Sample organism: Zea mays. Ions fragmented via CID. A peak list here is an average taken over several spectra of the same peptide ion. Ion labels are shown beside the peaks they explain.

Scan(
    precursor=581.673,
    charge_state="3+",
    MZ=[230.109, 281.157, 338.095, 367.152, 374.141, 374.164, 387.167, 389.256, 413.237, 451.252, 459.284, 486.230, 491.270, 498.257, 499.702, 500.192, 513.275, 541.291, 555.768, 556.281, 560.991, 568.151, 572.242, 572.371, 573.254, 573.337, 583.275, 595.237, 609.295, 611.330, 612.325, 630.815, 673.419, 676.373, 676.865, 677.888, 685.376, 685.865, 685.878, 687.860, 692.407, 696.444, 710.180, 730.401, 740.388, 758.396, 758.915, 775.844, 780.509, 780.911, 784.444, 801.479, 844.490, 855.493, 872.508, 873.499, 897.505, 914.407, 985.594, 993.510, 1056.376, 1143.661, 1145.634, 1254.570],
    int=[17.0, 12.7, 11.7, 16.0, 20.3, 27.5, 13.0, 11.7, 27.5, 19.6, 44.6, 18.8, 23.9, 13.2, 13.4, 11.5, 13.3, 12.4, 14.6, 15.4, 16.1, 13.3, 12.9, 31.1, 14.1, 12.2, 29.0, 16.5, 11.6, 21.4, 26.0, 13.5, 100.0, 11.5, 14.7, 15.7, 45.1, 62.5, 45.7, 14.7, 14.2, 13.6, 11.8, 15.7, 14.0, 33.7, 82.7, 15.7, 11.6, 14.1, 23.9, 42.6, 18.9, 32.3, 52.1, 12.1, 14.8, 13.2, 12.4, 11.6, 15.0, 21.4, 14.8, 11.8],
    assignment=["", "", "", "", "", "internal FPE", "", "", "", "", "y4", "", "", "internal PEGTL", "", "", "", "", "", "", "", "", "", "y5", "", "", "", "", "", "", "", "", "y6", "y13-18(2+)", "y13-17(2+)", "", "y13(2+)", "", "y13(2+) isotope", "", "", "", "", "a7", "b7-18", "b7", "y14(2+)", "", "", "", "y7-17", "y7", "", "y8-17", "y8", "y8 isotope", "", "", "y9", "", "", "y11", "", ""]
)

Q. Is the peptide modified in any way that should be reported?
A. No, there is none to report.

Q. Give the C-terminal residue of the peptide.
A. That is lysine (K).

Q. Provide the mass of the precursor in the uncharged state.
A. 1741.997 Da = 3 × (m/z − 1.00728).

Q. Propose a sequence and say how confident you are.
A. LIFPEGTLAQTLAQLK (99%)

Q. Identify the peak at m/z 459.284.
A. m/z 459.284 is y4: the last 4 residues (AQLK), charge 1+.

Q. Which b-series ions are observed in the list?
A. b7.